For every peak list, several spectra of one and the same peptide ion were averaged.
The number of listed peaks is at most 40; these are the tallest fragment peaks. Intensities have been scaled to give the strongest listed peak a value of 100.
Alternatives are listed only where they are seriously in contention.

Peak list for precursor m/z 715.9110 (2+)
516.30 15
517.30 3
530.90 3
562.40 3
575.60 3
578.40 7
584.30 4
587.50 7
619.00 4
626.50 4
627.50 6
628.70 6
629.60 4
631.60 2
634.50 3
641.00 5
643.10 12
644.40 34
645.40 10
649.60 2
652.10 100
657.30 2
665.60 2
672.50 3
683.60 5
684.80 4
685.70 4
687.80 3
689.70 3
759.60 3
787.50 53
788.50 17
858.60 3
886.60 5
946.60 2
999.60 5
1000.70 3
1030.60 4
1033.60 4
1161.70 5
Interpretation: IRATMVDVLREK
Confidence: 0.99
Elemental formula: C61H111N19O18S
Intensity explained: 43%
Bonds covered: 7 of 11
From protein: Phosphomannomutase (pmm1, Q9UTJ2)
Protein's organism: Schizosaccharomyces pombe
Order not shown by the fragments: I1-R2, A3-M5, R10-E11
Annotated peaks: y5-H2O at 626.50 | y5-NH3 at 627.50 | b11++ at 643.10 | y5 at 644.40 | y5 isotope at 645.40 | b6 at 672.50 | b7 at 787.50 | b7 isotope at 788.50 | y7 at 858.60 | b8 at 886.60 | b9 at 999.60 | b9 isotope at 1000.70 | y10 at 1161.70

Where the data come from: Species: Schizosaccharomyces pombe. The peptide ions were fragmented by CID. Fragment tolerance: 0.5 m/z.